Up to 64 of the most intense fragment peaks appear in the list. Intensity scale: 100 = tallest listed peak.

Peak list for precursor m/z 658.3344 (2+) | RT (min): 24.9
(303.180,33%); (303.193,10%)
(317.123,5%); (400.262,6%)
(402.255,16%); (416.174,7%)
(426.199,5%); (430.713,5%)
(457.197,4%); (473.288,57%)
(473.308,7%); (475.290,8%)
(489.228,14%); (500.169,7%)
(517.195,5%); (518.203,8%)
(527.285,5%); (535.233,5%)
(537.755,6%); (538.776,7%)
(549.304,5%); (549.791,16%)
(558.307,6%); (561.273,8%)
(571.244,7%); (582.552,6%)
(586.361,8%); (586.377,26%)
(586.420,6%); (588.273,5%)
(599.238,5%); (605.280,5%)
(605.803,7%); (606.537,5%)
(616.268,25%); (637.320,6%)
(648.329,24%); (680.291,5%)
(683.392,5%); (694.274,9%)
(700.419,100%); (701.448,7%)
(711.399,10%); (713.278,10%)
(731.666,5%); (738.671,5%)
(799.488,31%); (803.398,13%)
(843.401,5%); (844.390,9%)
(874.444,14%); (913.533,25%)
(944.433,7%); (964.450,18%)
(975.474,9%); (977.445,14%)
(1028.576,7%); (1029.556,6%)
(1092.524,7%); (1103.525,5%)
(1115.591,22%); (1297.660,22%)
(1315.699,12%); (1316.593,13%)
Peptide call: AESDNVNIAVGAR - firm
Theoretical neutral mass: 1314.6528 Da
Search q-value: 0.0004
Precursor neutral mass: 1314.654 Da
Labelled peaks:
y3 303.18
y4 402.26
y5 473.29
b5-NH3 500.17
b5 517.20
y11-H2O 2+ 549.30
y11-NH3 2+ 549.79
y11 2+ 558.31
y6 586.38
a6 588.27
b6-NH3 599.24
b6 616.27
y7-NH3 683.39
y7 700.42
b7-NH3 713.28
y8 799.49
b8 843.40
y9 913.53
y10 1028.58
y11 1115.59

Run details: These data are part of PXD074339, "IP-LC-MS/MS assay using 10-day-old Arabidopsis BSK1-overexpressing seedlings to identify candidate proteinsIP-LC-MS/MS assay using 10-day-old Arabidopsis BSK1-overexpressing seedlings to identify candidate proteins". Source organism: Arabidopsis thaliana. Sample details: material: seedlings; time: 10 days; extract: anti-GFP immunoprecipitation. Protein cleavage by trypsin. Spectra from timsTOF Pro, fragmentation method CID.